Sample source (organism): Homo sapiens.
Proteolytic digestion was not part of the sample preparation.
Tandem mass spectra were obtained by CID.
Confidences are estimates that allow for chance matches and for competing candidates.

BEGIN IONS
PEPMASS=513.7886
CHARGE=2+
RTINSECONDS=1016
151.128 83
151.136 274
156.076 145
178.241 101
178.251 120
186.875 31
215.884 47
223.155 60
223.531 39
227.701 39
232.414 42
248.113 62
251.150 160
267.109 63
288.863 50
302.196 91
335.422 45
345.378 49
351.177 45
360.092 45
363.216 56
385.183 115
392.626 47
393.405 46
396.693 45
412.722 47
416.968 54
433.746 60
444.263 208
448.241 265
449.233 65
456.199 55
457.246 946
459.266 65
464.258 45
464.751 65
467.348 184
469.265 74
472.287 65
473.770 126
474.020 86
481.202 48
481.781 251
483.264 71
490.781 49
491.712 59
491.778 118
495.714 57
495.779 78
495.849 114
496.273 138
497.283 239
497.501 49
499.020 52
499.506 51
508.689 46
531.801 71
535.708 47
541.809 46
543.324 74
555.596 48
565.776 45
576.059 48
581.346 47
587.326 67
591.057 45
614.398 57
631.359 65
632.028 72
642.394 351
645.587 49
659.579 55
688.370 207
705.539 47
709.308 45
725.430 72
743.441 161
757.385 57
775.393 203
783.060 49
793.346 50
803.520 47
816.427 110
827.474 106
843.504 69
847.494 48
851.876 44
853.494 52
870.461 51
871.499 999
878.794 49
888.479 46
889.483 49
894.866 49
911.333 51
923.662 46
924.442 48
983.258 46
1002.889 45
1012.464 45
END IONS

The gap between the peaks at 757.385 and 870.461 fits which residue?
The residue mass of leucine or isoleucine (L/I) is 113.084, which matches the gap of 113.076.

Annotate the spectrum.
156.08: y1
385.18: y3
757.39: y7
870.46: y8
543.32: b5
642.39: b6
743.44: b7
871.50: b8
267.11: y2-NH3
725.43: b7-H2O
363.22: b7-H2O++
853.49: b8-H2O
614.40: a6
843.50: a8

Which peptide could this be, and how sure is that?
RLSSVVTQH (very high)